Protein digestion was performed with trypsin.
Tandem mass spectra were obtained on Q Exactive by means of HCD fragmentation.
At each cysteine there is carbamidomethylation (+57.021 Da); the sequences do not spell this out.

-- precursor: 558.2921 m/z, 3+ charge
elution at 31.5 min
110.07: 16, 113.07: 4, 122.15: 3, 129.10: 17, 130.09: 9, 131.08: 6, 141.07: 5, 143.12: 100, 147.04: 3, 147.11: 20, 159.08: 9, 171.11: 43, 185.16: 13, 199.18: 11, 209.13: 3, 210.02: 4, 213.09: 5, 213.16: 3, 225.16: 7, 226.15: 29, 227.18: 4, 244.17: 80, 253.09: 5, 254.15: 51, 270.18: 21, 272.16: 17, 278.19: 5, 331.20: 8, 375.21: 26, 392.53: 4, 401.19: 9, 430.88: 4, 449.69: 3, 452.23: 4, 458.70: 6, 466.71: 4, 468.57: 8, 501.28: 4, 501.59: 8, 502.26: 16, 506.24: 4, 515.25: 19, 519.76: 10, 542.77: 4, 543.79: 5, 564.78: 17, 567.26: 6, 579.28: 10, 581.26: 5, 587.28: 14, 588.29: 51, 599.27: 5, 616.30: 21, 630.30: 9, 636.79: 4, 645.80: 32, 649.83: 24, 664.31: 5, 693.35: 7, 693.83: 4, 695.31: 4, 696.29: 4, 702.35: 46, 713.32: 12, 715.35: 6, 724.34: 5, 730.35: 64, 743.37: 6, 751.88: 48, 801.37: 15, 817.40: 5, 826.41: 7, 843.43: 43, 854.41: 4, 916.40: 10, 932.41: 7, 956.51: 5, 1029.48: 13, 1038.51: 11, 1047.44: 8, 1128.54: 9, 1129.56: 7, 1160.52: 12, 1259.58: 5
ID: GLVLDHGTRHPDMPK, 0.99
Modified residues: none
Elemental formula: C72H117N23O21S
Calculated mass: 1671.8515 Da
Precursor error: +1.8 ppm
Intensity explained: 58%
Backbone bonds with an ion: 10 of 14
Labelled peaks:
110.07 imm(H)
129.10 y1-H2O+
130.09 y1-NH3+
131.08 GT-CO internal
141.07 GT-H2O internal
143.12 a2+
147.11 y1+
159.08 GT internal
171.11 b2+
185.16 LV-CO internal
213.09 PD internal
213.16 LV internal
226.15 y2-H2O+
244.17 y2+
253.09 DH internal
270.18 b3+
375.21 y3+
468.57 y12+++
501.59 y13+++
519.76 y9++
543.79 b10++
579.28 y10-H2O++
587.28 y5+
588.29 y10++
636.79 y11-H2O++
645.80 y11++
649.83 b12++
693.83 y12-NH3++
702.35 y12++
715.35 b13++
724.34 y6+
743.37 y13-NH3++
751.88 y13++
1038.51 y9+